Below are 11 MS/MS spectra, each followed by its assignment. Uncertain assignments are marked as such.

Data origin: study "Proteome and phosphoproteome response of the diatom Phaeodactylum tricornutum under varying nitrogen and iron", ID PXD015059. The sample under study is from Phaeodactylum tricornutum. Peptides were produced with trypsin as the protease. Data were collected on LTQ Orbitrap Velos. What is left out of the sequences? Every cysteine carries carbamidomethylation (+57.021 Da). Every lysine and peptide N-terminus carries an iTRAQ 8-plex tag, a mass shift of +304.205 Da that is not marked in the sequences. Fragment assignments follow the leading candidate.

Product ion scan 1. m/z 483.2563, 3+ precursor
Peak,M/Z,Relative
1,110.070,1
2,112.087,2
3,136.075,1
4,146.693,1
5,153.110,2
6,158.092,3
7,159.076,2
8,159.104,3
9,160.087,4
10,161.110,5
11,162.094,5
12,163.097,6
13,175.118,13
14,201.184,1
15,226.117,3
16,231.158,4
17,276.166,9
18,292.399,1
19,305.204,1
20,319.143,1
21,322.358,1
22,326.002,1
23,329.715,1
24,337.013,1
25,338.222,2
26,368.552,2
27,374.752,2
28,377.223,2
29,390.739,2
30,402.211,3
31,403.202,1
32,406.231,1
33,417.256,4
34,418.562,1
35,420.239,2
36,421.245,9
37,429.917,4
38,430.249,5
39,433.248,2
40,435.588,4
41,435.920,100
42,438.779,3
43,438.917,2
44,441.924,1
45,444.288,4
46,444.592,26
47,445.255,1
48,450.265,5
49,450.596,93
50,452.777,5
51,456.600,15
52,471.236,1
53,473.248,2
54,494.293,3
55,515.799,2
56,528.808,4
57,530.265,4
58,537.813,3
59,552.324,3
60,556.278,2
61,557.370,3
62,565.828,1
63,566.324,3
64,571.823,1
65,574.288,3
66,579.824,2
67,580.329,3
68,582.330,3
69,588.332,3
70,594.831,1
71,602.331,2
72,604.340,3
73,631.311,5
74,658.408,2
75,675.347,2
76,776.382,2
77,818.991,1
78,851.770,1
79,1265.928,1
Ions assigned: 450.60 (parent-H3PO4^3+) | 175.12 (y1) | 276.17 (y2) | 452.78 (b6^2+) | 417.26 (b5^2+) | 231.16 (b1^2+) | 158.09 (y1-NH3) | 557.37 (b2-NH3) | 574.29 (y6-H3PO4) | 494.29 (b7-H3PO4^2+) | 588.33 (b9-H3PO4^2+) | 537.81 (b8-H3PO4^2+) | 338.22 (b3^2+) | 675.35 (y7-H3PO4) | 112.09 (Imm-R-NH3) | 776.38 (y8-H3PO4) | 658.41 (b3-NH3) | 329.72 (b3-NH3^2+)
Candidate: RLTTGAT(ph)STR (0.70); alternatively RLTTGATS(ph)TR (0.25)

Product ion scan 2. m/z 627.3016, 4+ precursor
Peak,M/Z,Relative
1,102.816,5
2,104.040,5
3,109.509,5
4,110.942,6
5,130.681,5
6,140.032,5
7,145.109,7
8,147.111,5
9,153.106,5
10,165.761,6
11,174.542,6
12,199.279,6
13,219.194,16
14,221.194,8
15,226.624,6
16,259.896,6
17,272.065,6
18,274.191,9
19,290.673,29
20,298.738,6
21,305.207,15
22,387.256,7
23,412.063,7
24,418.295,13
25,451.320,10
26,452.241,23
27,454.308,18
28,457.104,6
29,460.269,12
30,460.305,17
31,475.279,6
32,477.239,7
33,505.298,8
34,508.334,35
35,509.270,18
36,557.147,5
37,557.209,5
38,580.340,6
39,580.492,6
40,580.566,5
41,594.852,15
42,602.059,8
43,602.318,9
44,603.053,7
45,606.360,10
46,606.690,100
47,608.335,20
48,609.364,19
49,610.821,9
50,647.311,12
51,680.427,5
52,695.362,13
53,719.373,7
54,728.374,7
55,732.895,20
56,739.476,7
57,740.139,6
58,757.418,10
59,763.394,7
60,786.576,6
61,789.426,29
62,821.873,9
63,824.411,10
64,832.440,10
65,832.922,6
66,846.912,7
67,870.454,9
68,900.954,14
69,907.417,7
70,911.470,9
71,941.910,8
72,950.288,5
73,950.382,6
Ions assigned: 508.33 (y2) | 452.24 (b1) | 608.34 (b3) | 509.27 (b2) | 900.95 (y14-H3PO4^2+) | 695.36 (b4) | 647.31 (y9^2+) | 824.41 (b5) | 451.32 (y1) | 907.42 (b14-H2O^2+) | 728.37 (y11-H3PO4^2+) | 580.34 (a3)
Candidate: M(ox)GVSEEM(ox)LGRSFNGS(ph)GK (0.55); alternatively M(ox)GVSEEM(ox)LGRS(ph)FNGSGK (0.45)

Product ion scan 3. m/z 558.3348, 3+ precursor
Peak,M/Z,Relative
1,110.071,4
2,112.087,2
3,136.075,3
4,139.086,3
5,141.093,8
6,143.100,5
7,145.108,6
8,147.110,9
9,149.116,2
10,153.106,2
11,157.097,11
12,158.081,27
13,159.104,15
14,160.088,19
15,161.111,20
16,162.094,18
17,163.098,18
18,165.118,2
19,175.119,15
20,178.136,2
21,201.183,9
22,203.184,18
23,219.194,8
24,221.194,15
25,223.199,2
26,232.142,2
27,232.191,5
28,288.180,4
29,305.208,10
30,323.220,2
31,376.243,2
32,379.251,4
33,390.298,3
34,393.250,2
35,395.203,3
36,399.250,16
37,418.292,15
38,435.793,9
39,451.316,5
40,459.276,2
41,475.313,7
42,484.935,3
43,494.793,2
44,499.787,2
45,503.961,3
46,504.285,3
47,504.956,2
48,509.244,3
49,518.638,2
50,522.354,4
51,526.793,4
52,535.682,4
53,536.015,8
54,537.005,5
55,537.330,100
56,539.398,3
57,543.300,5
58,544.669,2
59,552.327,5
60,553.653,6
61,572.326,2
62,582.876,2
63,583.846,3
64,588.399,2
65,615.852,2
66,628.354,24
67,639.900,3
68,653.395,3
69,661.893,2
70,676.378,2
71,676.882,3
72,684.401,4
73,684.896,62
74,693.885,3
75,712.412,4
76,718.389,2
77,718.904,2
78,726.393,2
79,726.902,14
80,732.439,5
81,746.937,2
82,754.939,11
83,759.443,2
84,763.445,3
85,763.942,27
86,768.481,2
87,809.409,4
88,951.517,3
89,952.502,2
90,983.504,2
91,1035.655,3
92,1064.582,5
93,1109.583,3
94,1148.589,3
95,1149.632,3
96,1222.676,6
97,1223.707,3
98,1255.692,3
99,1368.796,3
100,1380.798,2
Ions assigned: 628.35 (y9^2+) | 175.12 (y1) | 418.29 (b1) | 475.31 (b2) | 543.30 (y7^2+) | 732.44 (b5) | 552.33 (parent-H2O^3+) | 712.41 (b8-H2O^2+) | 136.08 (Imm-Y) | 509.24 (y4) | 1255.69 (y9) | 639.90 (b7^2+) | 390.30 (a1) | 395.20 (y3) | 588.40 (b3) | 232.14 (y2) | 112.09 (Imm-R-NH3) | 582.88 (b6^2+) | 499.79 (y6^2+)
Candidate: LGLSGKNYGR (0.90)

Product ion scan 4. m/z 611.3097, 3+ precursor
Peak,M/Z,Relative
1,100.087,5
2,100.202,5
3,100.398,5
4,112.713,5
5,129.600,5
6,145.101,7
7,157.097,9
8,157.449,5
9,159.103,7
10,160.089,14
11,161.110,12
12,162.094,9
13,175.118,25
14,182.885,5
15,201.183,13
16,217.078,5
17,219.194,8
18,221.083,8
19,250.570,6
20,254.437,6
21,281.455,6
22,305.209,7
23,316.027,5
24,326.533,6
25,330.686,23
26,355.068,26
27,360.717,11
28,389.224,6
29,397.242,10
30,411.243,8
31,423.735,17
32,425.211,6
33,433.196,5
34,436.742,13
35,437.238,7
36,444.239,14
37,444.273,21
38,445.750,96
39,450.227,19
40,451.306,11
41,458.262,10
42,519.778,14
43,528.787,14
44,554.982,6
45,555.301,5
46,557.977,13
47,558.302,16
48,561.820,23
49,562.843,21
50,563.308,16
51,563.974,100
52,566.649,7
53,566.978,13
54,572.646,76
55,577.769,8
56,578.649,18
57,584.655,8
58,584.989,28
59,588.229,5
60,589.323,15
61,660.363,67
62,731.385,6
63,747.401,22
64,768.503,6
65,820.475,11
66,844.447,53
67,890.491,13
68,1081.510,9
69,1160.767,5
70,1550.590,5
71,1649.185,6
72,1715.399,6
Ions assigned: 445.75 (b6-H3PO4^2+) | 660.36 (y6) | 844.45 (y8) | 175.12 (y1) | 330.69 (y6^2+) | 747.40 (y7) | 450.23 (y4) | 578.65 (parent-H3PO4^3+) | 563.31 (y5) | 890.49 (b6-H3PO4) | 360.72 (b4^2+) | 411.24 (b5^2+) | 305.21 (cleaved tag)
Candidate: RSATTS(ph)PSPISSTR (0.95)

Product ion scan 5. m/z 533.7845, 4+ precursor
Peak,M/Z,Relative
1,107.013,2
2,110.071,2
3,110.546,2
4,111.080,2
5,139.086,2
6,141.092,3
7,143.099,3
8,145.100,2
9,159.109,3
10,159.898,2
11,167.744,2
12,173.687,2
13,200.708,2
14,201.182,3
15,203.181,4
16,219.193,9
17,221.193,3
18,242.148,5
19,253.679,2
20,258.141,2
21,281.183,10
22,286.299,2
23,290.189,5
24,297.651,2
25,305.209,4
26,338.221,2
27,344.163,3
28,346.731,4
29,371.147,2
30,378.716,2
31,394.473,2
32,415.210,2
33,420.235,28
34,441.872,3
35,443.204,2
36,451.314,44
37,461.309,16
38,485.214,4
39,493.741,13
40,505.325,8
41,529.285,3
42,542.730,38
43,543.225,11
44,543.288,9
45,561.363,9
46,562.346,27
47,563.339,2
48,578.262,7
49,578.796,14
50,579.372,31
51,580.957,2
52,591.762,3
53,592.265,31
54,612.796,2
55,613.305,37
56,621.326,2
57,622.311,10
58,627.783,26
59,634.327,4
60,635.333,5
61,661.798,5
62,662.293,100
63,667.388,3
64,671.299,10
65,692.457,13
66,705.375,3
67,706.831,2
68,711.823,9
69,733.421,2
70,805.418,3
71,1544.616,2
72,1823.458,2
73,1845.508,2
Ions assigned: 662.29 (b9-H2O^2+) | 451.31 (y1) | 542.73 (b6^2+) | 579.37 (y2) | 592.27 (b7^2+) | 562.35 (y2-NH3) | 627.78 (b8^2+) | 461.31 (b1) | 578.80 (b8-H3PO4^2+) | 692.46 (y3) | 493.74 (b6-H3PO4^2+) | 622.31 (b9-H3PO4^2+) | 671.30 (b9^2+) | 561.36 (y2-H2O) | 711.82 (b10-H2O^2+) | 242.15 (internal LQ) | 290.19 (y2^2+) | 305.21 (cleaved tag) | 346.73 (y3^2+) | 485.21 (b5^2+) | 529.29 (parent-H2O^4+) | 258.14 (internal VAS) | 338.22 (y3-NH3^2+) | 378.72 (b4-H3PO4^2+)
Candidate: RPS(ph)EDDVASVLQK (0.99)

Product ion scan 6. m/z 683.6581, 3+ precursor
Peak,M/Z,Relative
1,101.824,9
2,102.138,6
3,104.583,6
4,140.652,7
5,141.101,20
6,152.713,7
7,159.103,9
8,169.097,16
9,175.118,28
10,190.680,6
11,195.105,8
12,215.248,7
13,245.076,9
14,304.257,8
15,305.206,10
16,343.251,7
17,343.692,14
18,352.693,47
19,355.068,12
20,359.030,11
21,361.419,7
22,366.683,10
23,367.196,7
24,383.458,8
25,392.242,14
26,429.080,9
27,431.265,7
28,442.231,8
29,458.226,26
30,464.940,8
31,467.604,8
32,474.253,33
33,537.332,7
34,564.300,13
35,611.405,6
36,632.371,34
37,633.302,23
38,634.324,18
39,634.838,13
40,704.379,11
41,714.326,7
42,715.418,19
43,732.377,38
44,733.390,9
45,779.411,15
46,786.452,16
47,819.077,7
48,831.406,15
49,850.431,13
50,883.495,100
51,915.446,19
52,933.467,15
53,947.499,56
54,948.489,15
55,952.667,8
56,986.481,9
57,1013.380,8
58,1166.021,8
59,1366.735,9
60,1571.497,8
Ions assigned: 883.50 (y9-CH4SO) | 947.50 (y9) | 732.38 (b5-H3PO4) | 632.37 (y6) | 474.25 (y9^2+) | 175.12 (y1) | 633.30 (b4-H3PO4) | 933.47 (b7-H3PO4) | 779.41 (y7) | 392.24 (b1) | 564.30 (b3) | 850.43 (y8)
Candidate: SGDS(ph)VNSAPAM(ox)SSALVR (0.85); alternatively SGDSVNS(ph)APAM(ox)SSALVR (0.10)

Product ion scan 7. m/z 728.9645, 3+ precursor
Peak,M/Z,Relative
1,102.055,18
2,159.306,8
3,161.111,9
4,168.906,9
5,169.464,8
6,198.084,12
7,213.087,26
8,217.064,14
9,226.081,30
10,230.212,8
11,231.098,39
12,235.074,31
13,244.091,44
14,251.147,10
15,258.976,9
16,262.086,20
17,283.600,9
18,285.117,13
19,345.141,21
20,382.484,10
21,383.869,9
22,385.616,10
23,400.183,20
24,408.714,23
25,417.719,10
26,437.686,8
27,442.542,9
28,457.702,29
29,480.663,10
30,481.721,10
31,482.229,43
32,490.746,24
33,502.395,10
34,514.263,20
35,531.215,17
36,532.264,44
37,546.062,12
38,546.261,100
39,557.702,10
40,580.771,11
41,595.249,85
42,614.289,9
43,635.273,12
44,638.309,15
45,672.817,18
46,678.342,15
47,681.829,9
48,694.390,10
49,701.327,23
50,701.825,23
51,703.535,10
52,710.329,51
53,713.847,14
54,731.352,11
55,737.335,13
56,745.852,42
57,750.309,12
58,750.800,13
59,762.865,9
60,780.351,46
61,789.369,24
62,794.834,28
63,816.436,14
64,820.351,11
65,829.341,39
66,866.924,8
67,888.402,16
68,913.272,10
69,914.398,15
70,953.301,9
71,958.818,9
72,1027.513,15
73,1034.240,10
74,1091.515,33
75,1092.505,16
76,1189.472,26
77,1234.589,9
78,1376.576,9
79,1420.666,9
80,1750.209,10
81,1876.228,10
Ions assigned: 546.26 (b7-H3PO4^2+) | 595.25 (b7^2+) | 710.33 (b11-H3PO4^2+) | 244.09 (internal NE) | 482.23 (b6-H3PO4^2+) | 745.85 (b12-H3PO4^2+) | 231.10 (y2-H2O) | 829.34 (b13-H2O^2+) | 1091.52 (b7-H3PO4) | 235.07 (internal SM(ox)) | 226.08 (internal NE-H2O) | 457.70 (b5^2+) | 794.83 (b12^2+) | 789.37 (b13-H3PO4^2+) | 408.71 (b5-H3PO4^2+) | 345.14 (y3-H2O) | 400.18 (internal QPSS) | 262.09 (internal M(ox)N) | 102.06 (y1-H2O) | 531.22 (b6^2+) | 914.40 (b5) | 217.06 (internal SM(ox)-H2O) | 750.80 (b11-NH3^2+) | 750.31 (b11-H2O^2+)
Candidate: RGS(ph)NDM(ox)QPSSGASM(ox)NET (0.99)

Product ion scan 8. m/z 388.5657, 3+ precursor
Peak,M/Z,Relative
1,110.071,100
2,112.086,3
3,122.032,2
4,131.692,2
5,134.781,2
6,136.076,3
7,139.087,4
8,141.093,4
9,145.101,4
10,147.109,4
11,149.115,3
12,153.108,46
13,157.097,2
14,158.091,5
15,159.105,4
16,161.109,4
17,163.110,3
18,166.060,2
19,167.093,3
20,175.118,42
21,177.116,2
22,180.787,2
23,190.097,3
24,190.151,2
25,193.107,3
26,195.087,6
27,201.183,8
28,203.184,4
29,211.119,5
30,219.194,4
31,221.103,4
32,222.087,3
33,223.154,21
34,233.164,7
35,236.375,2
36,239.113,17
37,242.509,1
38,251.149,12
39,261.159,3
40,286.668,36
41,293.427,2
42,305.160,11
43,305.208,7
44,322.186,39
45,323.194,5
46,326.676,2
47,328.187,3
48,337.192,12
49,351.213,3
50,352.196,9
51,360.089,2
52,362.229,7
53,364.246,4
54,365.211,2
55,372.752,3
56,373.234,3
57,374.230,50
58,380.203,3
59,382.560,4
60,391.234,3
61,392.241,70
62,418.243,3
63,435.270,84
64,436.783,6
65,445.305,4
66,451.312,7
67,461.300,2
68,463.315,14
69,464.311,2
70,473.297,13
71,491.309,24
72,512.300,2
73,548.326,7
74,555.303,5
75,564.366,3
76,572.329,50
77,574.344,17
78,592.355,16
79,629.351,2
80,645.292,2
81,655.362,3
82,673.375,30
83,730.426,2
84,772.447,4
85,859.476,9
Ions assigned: 110.07 (Imm-H) | 435.27 (y3) | 392.24 (b1) | 572.33 (y4) | 175.12 (y1) | 322.19 (y2) | 286.67 (y4^2+) | 673.38 (y5) | 491.31 (b2) | 223.15 (internal HI-CO) | 239.11 (internal TH) | 574.34 (b3-H2O) | 592.36 (b3) | 463.32 (a2) | 473.30 (b2-H2O) | 251.15 (internal HI) | 337.19 (y5^2+) | 305.16 (y2-NH3) | 352.20 (internal THI) | 233.16 (internal IF-CO) | 555.30 (y4-NH3) | 211.12 (internal TH-CO) | 158.09 (y1-NH3) | 364.25 (a1) | 221.10 (internal TH-H2O) | 382.56 (parent-H2O^3+) | 772.45 (y6) | 418.24 (y3-NH3) | 655.36 (y5-H2O) | 261.16 (internal IF) | 328.19 (y5-H2O^2+) | 564.37 (a3) | 112.09 (Imm-R-NH3) | 365.21 (b4^2+)
Candidate: SVTHIFR (0.99)

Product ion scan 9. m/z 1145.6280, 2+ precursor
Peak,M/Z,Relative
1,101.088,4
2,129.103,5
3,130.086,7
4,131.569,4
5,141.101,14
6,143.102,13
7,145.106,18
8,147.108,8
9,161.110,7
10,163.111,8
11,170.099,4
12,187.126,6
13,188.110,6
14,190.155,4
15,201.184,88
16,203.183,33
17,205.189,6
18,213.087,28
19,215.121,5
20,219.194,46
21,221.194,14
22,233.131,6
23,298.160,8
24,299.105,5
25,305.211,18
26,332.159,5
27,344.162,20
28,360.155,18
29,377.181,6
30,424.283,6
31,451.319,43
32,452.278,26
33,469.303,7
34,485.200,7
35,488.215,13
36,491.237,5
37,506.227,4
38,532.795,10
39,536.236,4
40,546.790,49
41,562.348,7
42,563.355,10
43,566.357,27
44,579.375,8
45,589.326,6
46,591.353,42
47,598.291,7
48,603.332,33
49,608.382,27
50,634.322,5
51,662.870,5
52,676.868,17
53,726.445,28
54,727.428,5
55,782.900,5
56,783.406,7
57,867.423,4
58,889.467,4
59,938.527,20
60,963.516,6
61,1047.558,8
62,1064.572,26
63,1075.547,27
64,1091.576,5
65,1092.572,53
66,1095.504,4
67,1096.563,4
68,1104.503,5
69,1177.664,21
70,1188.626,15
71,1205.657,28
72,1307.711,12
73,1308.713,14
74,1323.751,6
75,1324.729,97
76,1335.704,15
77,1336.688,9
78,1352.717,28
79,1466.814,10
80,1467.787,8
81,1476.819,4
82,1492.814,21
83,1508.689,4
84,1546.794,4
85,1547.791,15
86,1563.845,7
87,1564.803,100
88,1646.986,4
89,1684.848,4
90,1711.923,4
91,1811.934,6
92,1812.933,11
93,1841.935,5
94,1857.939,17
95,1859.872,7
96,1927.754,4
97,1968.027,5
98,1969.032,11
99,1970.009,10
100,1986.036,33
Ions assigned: 1564.80 (b12) | 1324.73 (a10) | 1092.57 (b8) | 546.79 (b8^2+) | 451.32 (y1) | 591.35 (b2-NH3) | 603.33 (b9^2+) | 726.45 (y3) | 1205.66 (b9) | 1352.72 (b10) | 608.38 (b2) | 1075.55 (b8-NH3) | 452.28 (b1) | 1064.57 (a8) | 1177.66 (a9) | 938.53 (y5) | 360.16 (internal FPD) | 305.21 (cleaved tag) | 676.87 (b10^2+) | 1188.63 (b9-NH3) | 1335.70 (b10-NH3) | 1547.79 (b12-NH3) | 488.22 (internal PDFQ) | 579.38 (y2) | 562.35 (y2-NH3) | 783.41 (b12^2+ 13C) | 485.20 (internal PSGGGE) | 424.28 (a1) | 782.90 (b12^2+) | 1546.79 (b12-H2O)
Candidate: FRPSGGGELFPDFQK (0.99)

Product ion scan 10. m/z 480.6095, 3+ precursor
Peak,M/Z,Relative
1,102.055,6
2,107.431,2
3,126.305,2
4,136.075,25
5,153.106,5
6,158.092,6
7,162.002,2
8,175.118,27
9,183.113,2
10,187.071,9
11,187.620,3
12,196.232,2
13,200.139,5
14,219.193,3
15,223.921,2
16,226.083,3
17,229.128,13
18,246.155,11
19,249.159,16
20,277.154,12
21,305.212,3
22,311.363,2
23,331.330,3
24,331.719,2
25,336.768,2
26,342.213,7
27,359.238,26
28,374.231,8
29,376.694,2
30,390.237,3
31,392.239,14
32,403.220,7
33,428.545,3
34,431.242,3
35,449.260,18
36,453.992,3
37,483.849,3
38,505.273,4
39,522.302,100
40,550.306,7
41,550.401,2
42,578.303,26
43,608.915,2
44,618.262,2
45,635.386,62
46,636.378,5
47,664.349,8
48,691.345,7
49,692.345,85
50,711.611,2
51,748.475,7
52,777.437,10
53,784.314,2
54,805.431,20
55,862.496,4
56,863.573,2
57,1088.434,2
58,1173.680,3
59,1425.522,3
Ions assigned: 522.30 (y4) | 692.35 (b4) | 635.39 (y5) | 175.12 (y1) | 578.30 (b3) | 359.24 (y3) | 136.08 (Imm-Y) | 805.43 (b5) | 449.26 (b2) | 249.16 (internal LY-CO) | 392.24 (b1) | 229.13 (y2-NH3) | 277.15 (internal LY) | 246.16 (y2) | 777.44 (a5) | 187.07 (internal GE) | 664.35 (a4) | 342.21 (y3-NH3) | 550.31 (a3) | 748.48 (y6) | 102.06 (Imm-E) | 158.09 (y1-NH3) | 862.50 (y7) | 505.27 (y4-NH3) | 390.24 (internal LLY) | 305.21 (cleaved tag)
Candidate: SGENLLYLAR (0.99)

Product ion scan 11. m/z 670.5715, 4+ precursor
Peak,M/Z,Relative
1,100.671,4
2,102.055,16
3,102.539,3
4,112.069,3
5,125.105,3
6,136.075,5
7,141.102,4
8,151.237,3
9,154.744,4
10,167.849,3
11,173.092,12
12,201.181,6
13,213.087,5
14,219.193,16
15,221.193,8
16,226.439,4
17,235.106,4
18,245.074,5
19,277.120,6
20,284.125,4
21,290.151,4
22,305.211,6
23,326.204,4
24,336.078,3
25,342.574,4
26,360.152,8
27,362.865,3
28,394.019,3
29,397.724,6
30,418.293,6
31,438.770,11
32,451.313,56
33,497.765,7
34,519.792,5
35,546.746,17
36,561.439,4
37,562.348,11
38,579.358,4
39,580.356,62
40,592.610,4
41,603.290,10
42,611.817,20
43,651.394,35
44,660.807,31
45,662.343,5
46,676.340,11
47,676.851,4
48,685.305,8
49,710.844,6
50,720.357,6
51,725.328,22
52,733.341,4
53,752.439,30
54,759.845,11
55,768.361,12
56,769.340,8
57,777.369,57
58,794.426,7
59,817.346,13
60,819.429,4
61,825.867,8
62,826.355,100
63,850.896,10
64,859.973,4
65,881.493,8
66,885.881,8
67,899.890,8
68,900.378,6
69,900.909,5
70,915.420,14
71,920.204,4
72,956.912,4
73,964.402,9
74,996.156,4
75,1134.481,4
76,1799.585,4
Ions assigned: 826.36 (b11^2+) | 580.36 (y2) | 777.37 (b11-H3PO4^2+) | 451.31 (y1) | 651.39 (y3) | 660.81 (b8^2+) | 752.44 (y4) | 725.33 (b9^2+) | 611.82 (b8-H3PO4^2+) | 546.75 (b6^2+) | 102.06 (Imm-E) | 915.42 (b13-H3PO4^2+) | 817.35 (b11-H2O^2+) | 173.09 (internal TA) | 562.35 (y2-H2O) | 759.85 (b10-H2O^2+) | 676.34 (b9-H3PO4^2+) | 603.29 (b7^2+) | 850.90 (b12-H3PO4^2+) | 964.40 (b13^2+) | 881.49 (y5) | 899.89 (b12^2+) | 497.77 (b6-H3PO4^2+) | 397.72 (b4-H3PO4^2+) | 305.21 (cleaved tag) | 245.07 (internal DE) | 136.08 (Imm-Y) | 326.20 (y3^2+)
Candidate: RSYT(ph)AELDESDFETAEK (0.70); alternatively RS(ph)YTAELDESDFETAEK (0.30)